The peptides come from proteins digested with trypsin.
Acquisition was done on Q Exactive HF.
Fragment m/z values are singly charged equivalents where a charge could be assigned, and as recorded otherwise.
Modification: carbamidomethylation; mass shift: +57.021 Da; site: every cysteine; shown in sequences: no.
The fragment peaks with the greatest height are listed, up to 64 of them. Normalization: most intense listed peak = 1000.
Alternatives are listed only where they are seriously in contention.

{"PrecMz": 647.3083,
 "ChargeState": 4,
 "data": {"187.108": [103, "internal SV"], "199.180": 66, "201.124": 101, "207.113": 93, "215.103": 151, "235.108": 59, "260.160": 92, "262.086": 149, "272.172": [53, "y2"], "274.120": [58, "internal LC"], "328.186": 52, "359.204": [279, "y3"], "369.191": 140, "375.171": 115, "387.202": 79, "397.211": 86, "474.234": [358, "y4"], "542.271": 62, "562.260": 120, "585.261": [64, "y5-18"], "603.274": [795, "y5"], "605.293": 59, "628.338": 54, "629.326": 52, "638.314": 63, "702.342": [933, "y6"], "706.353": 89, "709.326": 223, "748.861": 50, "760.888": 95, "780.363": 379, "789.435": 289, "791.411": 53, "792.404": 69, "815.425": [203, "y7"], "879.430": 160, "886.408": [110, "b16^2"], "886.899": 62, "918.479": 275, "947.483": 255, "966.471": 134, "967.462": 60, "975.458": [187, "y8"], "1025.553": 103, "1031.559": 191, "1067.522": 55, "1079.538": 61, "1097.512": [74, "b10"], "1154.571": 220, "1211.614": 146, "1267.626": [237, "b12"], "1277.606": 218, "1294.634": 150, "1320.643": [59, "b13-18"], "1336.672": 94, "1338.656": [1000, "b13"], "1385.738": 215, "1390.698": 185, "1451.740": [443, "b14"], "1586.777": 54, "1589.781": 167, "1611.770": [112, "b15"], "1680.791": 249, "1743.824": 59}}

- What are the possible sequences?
  SPHSSVHEHVLGALCCLVEDSPR (prob. 99%)

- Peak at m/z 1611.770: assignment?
  m/z 1611.770 is b15: the first 15 residues (SPHSSVHEHVLGALC), charge 1+.

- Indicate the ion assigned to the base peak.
  The ion observed at m/z 1338.656 is b13. It represents the first 13 residues (SPHSSVHEHVLGA), charge 1+.

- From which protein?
  Hsp70-binding protein 1 (hspbp1, A0A8N1Z3C4), residues 256 to 278.

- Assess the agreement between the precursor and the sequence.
  Theoretical m/z 647.3101; mass error -2.9 ppm.